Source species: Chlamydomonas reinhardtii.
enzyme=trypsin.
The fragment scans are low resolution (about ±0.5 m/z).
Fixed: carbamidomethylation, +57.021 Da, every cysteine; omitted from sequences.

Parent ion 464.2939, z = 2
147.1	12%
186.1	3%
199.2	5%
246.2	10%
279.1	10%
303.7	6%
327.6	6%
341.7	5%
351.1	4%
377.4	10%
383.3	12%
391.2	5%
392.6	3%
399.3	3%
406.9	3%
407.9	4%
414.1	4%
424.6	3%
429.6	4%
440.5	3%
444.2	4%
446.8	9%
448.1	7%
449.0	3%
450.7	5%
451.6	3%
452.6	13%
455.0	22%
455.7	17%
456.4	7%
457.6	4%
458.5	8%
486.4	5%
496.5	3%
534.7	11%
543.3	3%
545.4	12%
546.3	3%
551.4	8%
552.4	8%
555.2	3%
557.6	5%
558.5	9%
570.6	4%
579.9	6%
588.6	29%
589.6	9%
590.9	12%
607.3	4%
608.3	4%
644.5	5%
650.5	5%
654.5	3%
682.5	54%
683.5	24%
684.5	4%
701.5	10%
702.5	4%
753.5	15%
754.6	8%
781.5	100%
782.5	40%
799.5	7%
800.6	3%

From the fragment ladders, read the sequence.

At charge 2+, a precursor m/z of 464.2939 gives a neutral mass of 926.573 Da.

y series, reading in from the C-terminus, initial value water plus a proton (19.018):
y1 147.1: +128.1 = K/Q
y2 246.2: +99.1 = V
y3 377.4: +131.2 = M
y5 545.4: +168.0 = maybe A + P; order not shown
y6 701.5: +156.1 = R
Step from the final y ion to the whole peptide (MH+): 226.1 = maybe E + P, or L/I + L/I; order not shown

Here is the b series, read from the N-terminus and starting from a proton (1.007):
b 383.3: +382.3 = a gap, left open
b 551.4: +168.1 = maybe A + P; order not shown
b 682.5: +131.1 = M
b 781.5: +99.0 = V
From the last b ion to the whole peptide (MH+ - H2O): 128.1 = K/Q

The steps fix [226.1]R[168.1]MV(K/Q), where a mass stands for residues that they leave open.

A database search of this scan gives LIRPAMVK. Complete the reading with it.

LI accounts for the 226.1 gap (calc. 226.168).
PA accounts for the 168.1 gap (calc. 168.090).
Total: 926.574 Da calculated, 926.573 Da from the precursor.

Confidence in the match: very high, 99%
Identified fragments: y1 (147.1), y2 (246.2), y3 (377.4), y5 (545.4), y6 (701.5), b3 (383.3), b5 (551.4), b6 (682.5), b7 (781.5), a2 (199.2), a6 (654.5), a7 (753.5), y5 M+1 (546.3), b6 M+1 (683.5), y6 M+1 (702.5), b7 M+1 (782.5)